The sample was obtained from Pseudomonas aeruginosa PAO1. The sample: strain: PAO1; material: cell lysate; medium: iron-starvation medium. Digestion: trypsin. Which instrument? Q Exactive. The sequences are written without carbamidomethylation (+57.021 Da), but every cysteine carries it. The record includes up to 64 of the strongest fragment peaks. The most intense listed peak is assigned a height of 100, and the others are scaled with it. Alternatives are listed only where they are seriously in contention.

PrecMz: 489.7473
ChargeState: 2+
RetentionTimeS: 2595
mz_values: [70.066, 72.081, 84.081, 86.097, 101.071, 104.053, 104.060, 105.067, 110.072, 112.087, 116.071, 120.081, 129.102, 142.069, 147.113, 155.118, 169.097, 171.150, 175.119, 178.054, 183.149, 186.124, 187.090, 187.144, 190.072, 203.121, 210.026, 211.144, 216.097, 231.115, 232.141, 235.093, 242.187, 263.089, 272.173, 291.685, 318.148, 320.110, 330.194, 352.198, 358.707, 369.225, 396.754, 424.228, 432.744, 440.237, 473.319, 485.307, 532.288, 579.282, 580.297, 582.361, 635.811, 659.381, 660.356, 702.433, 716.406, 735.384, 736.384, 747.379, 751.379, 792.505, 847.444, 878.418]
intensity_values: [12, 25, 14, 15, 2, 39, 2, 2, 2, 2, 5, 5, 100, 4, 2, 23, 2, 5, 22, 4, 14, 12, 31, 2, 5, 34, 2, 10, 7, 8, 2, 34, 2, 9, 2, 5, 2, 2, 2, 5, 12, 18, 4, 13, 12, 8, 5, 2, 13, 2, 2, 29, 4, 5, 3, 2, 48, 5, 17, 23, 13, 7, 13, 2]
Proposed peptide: MMGGEGLKR (confidence 0.99)
PTMs: none | Mass error: +1.4 ppm | Explained intensity: 32% | Bonds covered: 5 of 8 | Protein: Glycine dehydrogenase (decarboxylating) 1 (gcvP1, Q9I137) | Organism: Pseudomonas aeruginosa | Order taken from the database: G4-E5, G6-K8
Annotation:
175.119,y1
473.319,y4
659.381,y6
330.194,y6++
716.406,y7
358.707,y7++
847.444,y8
424.228,y8++
263.089,b2
320.110,b3
235.093,a2
84.081,imm(K-NH3)
86.097,imm(L/I)
104.053,imm(M)
112.087,imm(R-NH3)